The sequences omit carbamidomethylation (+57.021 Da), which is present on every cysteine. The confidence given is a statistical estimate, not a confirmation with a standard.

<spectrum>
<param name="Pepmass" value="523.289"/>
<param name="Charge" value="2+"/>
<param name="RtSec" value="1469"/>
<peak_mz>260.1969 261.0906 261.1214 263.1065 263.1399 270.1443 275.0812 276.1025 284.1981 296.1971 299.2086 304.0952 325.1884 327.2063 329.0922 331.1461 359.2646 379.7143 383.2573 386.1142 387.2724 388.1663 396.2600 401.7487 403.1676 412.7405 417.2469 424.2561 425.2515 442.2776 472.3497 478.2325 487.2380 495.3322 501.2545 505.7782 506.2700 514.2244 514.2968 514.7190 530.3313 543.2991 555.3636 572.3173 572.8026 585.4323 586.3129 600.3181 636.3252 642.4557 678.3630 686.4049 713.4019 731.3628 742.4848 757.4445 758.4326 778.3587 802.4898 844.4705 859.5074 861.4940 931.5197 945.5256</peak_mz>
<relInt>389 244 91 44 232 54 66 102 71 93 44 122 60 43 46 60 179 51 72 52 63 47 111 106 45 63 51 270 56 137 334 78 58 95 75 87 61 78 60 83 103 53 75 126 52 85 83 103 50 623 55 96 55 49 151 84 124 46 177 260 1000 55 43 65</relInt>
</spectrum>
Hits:
1. GEGCGILVLK [very high]
PTMs: only the fixed ones; Molecular formula: C45H80N12O14S; Share of listed intensity explained: 41%; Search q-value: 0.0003; Protein: Polyketide synthase type I (MXAN_4526, Q1D3S9); Location: 273-282; Protein's organism: Myxococcus xanthus; Neutral mass: 1044.563 Da; Order not shown by the fragments: G1-E2, L9-K10
Peak labels: 260.20 y2, 359.26 y3, 472.35 y4, 585.43 y5, 642.46 y6, 802.49 y7, 401.75 y7++, 859.51 y8, 386.11 b4-H2O, 275.08 GCG internal, 284.20 GIL internal, 331.15 CGI internal, 388.17 GCGI internal

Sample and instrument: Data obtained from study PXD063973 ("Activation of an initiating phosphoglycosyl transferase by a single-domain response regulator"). The sample originates from Myxococcus xanthus DK 1622. Conditions of this sample: strain: DK1622 background; material: cells. The digesting enzyme was trypsin. Run on Orbitrap Exploris 480, fragmented with HCD.